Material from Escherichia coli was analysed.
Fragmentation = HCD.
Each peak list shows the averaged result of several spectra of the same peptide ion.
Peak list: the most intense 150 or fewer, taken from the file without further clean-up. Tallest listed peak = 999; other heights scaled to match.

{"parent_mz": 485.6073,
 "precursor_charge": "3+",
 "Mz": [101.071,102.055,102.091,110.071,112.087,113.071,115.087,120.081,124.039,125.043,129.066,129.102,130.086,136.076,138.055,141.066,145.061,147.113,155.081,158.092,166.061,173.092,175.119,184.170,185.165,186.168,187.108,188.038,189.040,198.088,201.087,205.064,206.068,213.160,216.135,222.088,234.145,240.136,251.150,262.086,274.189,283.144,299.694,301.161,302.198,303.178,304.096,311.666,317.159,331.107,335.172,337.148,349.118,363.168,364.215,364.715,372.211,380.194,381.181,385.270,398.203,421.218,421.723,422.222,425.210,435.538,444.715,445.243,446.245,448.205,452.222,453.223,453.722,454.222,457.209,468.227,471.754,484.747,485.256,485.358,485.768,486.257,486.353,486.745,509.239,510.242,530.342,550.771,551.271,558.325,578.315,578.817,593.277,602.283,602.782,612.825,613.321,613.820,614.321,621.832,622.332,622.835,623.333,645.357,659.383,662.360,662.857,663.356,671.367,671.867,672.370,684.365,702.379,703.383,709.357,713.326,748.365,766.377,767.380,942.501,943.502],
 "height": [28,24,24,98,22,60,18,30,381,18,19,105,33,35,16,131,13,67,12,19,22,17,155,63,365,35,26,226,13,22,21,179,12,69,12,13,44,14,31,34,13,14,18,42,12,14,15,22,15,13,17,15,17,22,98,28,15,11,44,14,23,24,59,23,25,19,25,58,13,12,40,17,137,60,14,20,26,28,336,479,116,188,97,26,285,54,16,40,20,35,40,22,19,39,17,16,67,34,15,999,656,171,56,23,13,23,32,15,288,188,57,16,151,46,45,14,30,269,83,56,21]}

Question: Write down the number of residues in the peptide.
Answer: A total of 13 residues.

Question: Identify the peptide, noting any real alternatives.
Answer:
1. LVSGRPGEEVKQR (prob. 0.99)

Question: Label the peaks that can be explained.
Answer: y11^2 621.83, y11^2 isotope 622.33, a2 185.17, y12^2 671.37, internal-EEVK 486.26, y12^2 isotope 671.87, y11^2 2nd isotope 622.84, y1 175.12, b2 213.16, y11-NH3^2 613.32, y12^2 2nd isotope 672.37, y11^2 3rd isotope 623.33, y8 942.50, internal-SGR 301.16, y10^2 578.32, a2 isotope 186.17, y11-NH3^2 isotope 613.82, y12-NH3^2 662.86, immonium Q 101.07, y8^2 471.75, immonium E 102.06, y12-H2O^2 662.36, y10^2 isotope 578.82, immonium R-NH3 112.09, y8 isotope 943.50, y1-NH3 158.09, y11-H2O^2 612.83, y4 530.34, y11-NH3^2 2nd isotope 614.32, y12-NH3^2 isotope 663.36, y2 303.18, y5 659.38